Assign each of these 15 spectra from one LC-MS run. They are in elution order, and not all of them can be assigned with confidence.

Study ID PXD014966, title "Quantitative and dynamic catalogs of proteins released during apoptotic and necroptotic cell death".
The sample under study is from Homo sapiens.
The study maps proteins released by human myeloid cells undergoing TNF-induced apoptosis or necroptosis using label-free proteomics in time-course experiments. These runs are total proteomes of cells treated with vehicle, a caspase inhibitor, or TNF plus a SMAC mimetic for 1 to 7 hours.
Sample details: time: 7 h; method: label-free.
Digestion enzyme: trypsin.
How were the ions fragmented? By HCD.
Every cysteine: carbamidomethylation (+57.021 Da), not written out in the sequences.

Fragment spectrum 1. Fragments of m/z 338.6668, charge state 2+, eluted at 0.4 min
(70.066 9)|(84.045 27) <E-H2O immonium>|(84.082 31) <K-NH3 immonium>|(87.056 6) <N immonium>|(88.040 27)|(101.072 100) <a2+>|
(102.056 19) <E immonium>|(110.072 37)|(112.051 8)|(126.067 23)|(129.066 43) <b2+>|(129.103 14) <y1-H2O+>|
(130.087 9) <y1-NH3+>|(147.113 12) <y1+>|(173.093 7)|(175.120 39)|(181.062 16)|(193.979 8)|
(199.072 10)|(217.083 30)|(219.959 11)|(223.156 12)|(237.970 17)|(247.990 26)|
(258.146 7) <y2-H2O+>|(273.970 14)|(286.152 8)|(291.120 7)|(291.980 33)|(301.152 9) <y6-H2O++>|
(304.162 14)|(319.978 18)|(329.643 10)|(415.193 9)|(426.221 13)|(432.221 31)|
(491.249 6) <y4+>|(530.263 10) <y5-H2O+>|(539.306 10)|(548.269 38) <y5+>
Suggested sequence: GAGTNEK - probable, 85%
Modifications: none; Theoretical neutral mass: 675.3188 Da

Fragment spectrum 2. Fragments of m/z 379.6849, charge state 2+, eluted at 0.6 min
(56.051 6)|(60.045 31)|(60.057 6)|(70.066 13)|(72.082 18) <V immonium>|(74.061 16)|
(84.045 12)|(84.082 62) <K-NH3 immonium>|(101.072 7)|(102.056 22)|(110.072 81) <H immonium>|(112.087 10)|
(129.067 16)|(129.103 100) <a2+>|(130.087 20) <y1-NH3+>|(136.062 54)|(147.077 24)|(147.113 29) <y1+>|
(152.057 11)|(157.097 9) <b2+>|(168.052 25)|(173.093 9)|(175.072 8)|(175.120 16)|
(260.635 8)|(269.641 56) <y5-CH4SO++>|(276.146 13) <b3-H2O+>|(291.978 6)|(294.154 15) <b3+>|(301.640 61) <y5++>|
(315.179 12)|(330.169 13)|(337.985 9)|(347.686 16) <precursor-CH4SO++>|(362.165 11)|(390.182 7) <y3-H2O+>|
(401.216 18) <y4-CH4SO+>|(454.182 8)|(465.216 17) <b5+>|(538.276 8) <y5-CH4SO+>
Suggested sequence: GVHGNM(+15.99)K - secure, 98%
Modifications: oxidation on M6; Theoretical neutral mass: 757.3541 Da

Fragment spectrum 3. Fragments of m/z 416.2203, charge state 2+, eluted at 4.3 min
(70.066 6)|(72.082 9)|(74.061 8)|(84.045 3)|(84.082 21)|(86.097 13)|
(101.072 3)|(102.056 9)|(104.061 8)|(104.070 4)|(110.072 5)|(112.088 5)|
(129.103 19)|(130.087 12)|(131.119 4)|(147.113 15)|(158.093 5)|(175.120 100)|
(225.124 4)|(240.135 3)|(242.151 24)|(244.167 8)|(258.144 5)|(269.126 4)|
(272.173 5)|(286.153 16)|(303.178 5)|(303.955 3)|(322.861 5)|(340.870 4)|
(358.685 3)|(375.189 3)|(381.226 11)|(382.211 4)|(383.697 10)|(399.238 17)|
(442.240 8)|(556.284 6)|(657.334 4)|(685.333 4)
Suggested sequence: unassigned

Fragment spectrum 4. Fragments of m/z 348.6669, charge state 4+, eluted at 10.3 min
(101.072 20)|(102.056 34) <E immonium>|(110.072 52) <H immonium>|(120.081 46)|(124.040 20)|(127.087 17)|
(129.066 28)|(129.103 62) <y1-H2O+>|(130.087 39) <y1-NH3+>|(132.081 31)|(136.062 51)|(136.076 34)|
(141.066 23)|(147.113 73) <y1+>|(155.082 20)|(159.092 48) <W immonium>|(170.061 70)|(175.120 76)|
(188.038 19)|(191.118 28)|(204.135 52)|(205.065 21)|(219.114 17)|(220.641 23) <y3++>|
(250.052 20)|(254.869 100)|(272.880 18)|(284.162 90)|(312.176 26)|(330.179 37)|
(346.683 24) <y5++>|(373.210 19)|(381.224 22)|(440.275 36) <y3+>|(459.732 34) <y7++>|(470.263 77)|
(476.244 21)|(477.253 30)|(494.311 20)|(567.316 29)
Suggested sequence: WASEPEHDHRK - probable, 90%
Modifications: none; Theoretical neutral mass: 1390.6378 Da

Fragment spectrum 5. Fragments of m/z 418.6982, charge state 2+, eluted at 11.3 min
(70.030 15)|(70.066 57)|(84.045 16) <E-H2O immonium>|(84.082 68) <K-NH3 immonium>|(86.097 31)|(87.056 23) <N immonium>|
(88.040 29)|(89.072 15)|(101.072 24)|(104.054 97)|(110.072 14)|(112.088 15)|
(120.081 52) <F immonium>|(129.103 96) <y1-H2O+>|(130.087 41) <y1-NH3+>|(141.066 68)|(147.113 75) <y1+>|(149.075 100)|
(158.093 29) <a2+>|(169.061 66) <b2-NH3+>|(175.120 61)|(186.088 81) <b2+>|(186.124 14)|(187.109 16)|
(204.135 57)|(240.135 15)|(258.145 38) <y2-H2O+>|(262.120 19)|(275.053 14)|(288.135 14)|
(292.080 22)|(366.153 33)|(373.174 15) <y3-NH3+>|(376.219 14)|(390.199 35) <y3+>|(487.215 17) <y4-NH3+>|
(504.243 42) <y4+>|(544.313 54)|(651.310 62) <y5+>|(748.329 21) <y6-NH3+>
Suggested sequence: ANFNNEK - secure, 99%
Modifications: none; Theoretical neutral mass: 835.3824 Da

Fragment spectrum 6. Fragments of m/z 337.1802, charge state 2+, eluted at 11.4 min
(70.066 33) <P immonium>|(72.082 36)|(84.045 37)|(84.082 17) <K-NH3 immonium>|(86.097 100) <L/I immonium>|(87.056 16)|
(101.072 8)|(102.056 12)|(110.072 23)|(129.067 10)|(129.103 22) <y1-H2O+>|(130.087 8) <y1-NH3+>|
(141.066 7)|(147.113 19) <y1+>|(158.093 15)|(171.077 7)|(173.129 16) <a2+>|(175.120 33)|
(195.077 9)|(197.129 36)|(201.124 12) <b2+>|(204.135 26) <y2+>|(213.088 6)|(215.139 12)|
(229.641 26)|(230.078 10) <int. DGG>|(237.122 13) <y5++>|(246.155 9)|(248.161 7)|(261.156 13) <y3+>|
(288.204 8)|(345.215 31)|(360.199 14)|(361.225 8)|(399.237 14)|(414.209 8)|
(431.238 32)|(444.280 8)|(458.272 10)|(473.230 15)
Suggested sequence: LSPDGGK - probable, 95%
Modifications: none; Theoretical neutral mass: 672.3443 Da

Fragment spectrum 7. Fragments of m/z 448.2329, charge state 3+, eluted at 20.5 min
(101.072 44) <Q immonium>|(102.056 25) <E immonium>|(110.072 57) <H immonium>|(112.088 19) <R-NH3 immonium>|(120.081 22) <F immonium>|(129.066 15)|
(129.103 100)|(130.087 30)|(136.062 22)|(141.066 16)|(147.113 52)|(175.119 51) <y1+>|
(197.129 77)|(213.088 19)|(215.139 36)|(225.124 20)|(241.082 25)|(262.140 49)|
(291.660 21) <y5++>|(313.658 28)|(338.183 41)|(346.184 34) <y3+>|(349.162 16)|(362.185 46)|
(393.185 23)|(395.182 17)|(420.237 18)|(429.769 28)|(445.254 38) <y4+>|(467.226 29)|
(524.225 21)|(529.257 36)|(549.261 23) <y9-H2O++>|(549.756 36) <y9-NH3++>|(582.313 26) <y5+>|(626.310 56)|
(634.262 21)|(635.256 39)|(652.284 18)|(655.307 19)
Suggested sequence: KVQEFEHVNGR - probable, 90%
Modifications: none; Theoretical neutral mass: 1341.6789 Da

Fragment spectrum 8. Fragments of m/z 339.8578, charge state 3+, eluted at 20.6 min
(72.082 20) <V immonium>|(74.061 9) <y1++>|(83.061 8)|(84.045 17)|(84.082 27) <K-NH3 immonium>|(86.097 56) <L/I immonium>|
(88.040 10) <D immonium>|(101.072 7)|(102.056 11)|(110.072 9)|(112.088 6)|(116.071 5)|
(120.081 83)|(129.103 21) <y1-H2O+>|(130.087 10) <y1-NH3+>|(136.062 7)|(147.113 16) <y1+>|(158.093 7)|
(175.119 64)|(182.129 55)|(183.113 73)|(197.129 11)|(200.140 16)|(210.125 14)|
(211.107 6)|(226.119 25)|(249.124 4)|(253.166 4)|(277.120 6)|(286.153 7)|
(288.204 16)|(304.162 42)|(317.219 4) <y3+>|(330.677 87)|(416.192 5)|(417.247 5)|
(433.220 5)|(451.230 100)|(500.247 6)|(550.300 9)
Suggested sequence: KGDLDTAAVK - uncertain, 60%

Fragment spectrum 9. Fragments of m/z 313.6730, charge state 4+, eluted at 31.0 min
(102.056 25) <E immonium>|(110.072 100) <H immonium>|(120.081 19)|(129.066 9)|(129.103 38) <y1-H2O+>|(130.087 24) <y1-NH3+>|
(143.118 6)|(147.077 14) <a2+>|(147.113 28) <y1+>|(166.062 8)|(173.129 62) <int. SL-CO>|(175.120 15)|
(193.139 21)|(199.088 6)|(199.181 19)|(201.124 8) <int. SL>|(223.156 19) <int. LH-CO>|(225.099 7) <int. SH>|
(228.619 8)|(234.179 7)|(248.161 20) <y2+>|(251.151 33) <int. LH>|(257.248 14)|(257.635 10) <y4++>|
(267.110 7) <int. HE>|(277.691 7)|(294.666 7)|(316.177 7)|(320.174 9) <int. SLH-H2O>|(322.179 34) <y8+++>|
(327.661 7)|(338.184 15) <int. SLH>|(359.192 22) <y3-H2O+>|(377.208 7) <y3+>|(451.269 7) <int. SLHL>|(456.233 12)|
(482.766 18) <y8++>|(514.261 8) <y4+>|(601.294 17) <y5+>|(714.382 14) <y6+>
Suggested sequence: SSLHLLSHETK - secure, 99%
Modifications: none; Theoretical neutral mass: 1250.6619 Da

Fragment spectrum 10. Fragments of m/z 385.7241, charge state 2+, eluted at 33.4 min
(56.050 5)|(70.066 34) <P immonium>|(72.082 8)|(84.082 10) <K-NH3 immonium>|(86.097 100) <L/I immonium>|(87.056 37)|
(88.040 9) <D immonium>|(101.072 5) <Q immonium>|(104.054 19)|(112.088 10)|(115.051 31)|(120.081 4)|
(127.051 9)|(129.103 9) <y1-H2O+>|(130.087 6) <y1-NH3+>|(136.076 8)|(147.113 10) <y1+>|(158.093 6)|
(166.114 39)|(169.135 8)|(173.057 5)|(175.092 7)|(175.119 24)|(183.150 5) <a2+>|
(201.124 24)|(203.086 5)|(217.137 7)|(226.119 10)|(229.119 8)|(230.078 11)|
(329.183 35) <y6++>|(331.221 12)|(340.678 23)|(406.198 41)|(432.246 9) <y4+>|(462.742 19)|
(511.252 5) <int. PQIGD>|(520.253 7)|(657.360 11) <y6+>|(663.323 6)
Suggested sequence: IPQIGDK - probable, 85%
Modifications: none; Theoretical neutral mass: 769.4334 Da

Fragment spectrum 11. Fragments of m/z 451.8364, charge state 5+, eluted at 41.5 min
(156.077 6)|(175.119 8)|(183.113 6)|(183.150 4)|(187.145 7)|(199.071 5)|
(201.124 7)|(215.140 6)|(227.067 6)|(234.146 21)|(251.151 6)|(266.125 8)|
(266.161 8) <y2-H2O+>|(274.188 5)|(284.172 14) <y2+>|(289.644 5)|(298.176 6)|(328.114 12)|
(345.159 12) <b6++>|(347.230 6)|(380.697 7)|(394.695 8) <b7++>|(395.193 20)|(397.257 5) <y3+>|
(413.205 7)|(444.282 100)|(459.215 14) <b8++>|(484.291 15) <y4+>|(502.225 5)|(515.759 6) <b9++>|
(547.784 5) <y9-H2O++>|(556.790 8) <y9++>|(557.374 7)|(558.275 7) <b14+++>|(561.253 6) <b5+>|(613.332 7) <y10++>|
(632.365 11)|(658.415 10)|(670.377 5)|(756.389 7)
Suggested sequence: GTHQHQVELIERDEVSLHK - secure, 99%
Modifications: none; Theoretical neutral mass: 2254.1454 Da

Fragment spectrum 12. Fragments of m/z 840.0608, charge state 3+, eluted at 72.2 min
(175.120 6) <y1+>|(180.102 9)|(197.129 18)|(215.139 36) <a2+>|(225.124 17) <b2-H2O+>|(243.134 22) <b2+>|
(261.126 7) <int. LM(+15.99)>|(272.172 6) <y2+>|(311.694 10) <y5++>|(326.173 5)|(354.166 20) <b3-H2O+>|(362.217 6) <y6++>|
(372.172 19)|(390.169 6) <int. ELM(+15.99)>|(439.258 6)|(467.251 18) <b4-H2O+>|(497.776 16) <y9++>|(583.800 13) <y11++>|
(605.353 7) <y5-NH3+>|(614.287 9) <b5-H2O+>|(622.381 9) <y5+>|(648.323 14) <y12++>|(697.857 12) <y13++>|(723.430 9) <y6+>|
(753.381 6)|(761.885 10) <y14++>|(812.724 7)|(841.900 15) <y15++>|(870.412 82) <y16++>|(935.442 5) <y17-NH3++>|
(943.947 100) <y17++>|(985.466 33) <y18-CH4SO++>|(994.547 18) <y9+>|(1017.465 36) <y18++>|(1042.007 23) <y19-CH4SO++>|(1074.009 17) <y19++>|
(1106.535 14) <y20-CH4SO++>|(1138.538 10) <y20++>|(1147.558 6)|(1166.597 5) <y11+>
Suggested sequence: ELELM(+15.99)FGCQVEGDAAETPPRPR - secure, 99%
Modifications: oxidation on M5; Theoretical neutral mass: 2517.1628 Da

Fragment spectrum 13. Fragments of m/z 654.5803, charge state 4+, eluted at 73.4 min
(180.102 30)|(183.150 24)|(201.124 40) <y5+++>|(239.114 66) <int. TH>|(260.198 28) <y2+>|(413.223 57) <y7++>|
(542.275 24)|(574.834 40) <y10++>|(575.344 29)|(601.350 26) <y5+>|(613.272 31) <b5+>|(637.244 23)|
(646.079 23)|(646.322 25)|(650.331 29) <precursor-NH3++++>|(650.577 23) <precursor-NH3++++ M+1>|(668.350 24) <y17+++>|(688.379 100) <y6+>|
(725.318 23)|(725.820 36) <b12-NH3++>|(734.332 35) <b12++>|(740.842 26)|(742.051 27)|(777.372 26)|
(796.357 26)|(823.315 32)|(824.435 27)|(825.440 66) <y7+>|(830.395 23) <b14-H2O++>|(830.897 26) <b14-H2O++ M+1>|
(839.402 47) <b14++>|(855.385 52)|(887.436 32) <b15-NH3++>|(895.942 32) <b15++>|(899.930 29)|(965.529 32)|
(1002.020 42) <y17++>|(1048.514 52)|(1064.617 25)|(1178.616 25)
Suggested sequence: WSTHTPLDEERDPLLHSFGHLK - probable, 90%
Modifications: none; Theoretical neutral mass: 2614.2928 Da

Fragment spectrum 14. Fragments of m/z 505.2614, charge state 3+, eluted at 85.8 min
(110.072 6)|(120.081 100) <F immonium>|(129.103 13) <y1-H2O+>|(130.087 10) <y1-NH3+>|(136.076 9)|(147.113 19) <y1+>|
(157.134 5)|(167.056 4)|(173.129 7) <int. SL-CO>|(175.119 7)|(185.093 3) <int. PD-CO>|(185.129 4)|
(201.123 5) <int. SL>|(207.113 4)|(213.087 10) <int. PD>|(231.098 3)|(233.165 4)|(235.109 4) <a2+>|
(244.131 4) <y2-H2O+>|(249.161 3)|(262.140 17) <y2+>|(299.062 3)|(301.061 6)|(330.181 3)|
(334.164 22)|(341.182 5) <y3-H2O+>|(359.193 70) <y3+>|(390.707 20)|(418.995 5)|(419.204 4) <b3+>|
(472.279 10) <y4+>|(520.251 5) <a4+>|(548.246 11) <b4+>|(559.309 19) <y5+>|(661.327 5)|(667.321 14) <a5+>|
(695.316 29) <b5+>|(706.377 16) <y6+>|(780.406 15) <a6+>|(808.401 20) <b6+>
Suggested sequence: FDREFLFSLPDK - secure, 99%
Modifications: none; Theoretical neutral mass: 1512.7613 Da

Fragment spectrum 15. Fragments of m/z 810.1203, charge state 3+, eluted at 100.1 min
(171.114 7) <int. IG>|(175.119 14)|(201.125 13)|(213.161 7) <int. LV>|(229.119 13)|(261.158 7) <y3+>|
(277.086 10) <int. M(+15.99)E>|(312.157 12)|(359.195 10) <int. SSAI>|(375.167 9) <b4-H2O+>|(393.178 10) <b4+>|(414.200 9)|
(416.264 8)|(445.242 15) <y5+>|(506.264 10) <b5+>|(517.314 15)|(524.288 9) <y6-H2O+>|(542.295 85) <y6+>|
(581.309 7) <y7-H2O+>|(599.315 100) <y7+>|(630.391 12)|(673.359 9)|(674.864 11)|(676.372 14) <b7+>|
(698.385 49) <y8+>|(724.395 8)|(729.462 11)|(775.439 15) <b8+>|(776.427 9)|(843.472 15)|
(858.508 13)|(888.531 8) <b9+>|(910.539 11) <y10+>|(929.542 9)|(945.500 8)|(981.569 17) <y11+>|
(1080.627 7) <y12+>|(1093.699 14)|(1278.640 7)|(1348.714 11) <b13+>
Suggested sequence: FSSAIGLVLLM(+15.99)EAVAVLVGPPSGGK - secure, 99%
Modifications: oxidation on M11; Theoretical neutral mass: 2427.3447 Da